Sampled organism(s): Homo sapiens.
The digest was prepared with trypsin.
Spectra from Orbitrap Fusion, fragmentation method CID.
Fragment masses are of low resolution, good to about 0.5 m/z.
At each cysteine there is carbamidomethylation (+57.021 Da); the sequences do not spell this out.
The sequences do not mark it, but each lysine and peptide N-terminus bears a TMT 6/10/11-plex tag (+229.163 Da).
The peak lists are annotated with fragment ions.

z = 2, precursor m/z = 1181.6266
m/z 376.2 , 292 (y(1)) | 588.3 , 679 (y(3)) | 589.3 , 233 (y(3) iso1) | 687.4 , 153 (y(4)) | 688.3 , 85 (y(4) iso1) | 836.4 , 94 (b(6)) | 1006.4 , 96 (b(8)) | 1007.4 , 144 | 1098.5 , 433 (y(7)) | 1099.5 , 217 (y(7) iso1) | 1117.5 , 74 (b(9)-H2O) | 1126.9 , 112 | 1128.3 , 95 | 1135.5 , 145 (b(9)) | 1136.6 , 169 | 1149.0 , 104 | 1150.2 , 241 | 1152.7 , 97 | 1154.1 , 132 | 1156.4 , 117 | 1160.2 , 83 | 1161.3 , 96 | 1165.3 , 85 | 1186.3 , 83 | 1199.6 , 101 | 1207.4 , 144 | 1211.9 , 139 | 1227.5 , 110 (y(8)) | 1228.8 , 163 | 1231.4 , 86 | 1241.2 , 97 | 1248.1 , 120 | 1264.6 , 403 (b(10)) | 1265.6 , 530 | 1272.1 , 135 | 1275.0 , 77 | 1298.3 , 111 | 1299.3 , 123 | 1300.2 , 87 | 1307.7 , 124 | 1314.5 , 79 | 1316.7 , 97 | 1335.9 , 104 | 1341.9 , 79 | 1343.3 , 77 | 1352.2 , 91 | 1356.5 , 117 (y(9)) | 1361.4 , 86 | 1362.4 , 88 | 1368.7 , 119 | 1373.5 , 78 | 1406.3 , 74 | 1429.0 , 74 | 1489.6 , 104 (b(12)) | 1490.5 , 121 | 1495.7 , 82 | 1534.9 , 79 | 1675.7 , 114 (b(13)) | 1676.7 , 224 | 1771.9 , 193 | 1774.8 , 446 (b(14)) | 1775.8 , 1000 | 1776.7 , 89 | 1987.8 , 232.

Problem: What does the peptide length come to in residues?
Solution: It has 17 residues.

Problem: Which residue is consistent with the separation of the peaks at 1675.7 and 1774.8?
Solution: It works out to 99.1, which fits valine (V) (residue mass 99.1).

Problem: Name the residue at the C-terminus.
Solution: Lysine [K].

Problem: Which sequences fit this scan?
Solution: AFGSPFGLEEPQWVPDK
How sure: very high

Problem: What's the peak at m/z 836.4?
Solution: The ion b(6) accounts for m/z 836.4: the first 6 residues (AFGSPF), charge 1+.

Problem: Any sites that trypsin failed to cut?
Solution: None present.